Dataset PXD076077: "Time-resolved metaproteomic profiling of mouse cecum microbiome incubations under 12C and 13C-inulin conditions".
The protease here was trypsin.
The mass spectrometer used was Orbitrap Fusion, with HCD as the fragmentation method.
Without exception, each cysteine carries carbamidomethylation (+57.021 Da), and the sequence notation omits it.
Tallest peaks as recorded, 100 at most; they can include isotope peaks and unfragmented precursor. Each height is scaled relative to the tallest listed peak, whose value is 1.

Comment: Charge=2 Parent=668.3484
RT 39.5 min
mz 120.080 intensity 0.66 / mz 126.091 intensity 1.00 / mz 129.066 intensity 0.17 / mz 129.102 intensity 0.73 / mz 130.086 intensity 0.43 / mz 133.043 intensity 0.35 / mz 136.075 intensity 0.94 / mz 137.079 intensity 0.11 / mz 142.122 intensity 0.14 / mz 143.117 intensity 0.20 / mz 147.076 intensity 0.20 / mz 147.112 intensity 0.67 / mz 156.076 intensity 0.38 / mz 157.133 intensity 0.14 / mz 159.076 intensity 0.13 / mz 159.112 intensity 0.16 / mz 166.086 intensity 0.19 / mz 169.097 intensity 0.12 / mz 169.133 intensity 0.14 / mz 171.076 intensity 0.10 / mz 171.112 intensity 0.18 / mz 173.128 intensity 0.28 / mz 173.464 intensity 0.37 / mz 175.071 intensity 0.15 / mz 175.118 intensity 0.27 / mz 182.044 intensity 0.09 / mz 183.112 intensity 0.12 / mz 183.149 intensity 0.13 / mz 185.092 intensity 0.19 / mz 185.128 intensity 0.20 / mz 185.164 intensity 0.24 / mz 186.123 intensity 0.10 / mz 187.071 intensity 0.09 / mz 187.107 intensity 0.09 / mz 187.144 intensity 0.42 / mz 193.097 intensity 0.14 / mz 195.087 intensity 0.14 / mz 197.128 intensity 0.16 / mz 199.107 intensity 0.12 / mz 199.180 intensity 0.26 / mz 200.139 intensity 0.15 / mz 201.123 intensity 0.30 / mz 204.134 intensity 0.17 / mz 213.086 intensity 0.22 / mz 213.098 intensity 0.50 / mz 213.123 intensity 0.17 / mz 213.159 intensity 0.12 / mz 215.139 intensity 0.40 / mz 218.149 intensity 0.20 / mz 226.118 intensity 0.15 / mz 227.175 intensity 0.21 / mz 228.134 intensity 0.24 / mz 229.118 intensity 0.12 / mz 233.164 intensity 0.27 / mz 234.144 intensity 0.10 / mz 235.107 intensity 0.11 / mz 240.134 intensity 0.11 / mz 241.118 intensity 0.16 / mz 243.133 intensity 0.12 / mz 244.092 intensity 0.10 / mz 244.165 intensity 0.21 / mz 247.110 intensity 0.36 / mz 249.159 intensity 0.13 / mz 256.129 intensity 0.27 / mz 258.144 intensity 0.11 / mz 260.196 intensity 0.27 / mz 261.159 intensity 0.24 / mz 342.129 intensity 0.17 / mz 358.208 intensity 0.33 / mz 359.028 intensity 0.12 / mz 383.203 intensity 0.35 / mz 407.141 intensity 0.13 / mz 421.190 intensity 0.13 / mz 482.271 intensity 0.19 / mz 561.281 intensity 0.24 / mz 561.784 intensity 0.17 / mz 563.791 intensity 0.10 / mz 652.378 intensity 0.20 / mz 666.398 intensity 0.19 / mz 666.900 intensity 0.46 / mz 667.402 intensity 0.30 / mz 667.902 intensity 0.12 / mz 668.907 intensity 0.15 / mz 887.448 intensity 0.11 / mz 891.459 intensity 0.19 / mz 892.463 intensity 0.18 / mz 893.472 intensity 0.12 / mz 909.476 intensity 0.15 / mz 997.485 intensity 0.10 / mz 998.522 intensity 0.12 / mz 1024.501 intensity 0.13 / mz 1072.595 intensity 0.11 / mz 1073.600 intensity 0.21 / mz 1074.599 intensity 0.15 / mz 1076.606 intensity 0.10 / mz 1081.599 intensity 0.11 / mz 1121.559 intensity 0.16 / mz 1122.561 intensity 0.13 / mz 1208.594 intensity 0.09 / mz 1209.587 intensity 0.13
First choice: LTPDEQGLVGIGH (confidence 99%)
Elemental formula: C58H94N16O20
Precursor mass error: -0.6 ppm
Explained intensity: 19%
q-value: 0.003
Stretches of unproven order: L1-T2, E5-Q6, G7-L8, G10-I11
Ion assignments:
  156.076 y1
  187.144 a2
  195.087 y2-H2O
  197.128 b2-H2O
  213.098 y2
  215.139 b2
  383.203 y4
  482.271 y5
  561.281 y11 2+
  561.784 y11 2+ iso1
  652.378 y7
  891.459 y9-H2O
  892.463 y9-H2O iso1
  893.472 y9-H2O iso2
  909.476 y9
  1024.501 y10
  1121.559 y11
  1122.561 y11 iso1